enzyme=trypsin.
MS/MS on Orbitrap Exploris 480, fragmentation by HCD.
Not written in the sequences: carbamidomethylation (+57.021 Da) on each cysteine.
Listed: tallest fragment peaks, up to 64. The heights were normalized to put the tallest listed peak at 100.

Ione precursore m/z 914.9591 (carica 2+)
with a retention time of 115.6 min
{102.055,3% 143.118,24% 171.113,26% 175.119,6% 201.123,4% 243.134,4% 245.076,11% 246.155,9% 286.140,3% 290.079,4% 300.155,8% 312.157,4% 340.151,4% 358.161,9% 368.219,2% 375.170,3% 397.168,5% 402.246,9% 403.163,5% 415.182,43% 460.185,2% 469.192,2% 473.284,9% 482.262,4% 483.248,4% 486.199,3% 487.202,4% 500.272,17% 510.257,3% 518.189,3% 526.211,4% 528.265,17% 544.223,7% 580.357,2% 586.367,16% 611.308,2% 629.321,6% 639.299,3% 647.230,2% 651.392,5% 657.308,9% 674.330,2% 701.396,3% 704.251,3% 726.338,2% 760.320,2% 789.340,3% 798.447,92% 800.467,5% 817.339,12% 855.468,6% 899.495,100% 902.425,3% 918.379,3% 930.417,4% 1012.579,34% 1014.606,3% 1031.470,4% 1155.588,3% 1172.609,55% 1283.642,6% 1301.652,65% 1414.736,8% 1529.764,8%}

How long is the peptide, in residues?
The peptide is 17 residues long.

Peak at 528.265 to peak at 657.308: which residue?
The match is glutamate (E): gap 129.043, residue mass 129.043.

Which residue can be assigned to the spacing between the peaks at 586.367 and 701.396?
gap=115.029; residue=aspartate (D); residue mass=115.027

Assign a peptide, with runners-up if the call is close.
GIEDIECITPDLAGVAR
Conf.: 0.99

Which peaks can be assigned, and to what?
y9 = 899.50, y8 = 798.45, y12 = 1301.65, y11 = 1172.61, b4 = 415.18, y10 = 1012.58, b2 = 171.11, a2 = 143.12, b5 = 528.27, a5 = 500.27, y6 = 586.37, b7 = 817.34, int ED = 245.08, y4 = 402.25, b6 = 657.31, y5 = 473.28, y2 = 246.16, int IED = 358.16, y14 = 1529.76, y13 = 1414.74, b3 = 300.16, y1 = 175.12, y12-H2O = 1283.64, int IEC = 403.16, b4-H2O = 397.17, int EDIE = 487.20, int EC = 290.08, int IED-H2O = 340.15, b8 = 930.42, b9 = 1031.47, int IE = 243.13, a7 = 789.34, imm. E = 102.06, a8 = 902.43, y7 = 701.40, int CIT = 375.17, b5-H2O = 510.26, int DIEC = 518.19, y11-NH3 = 1155.59, b6-H2O = 639.30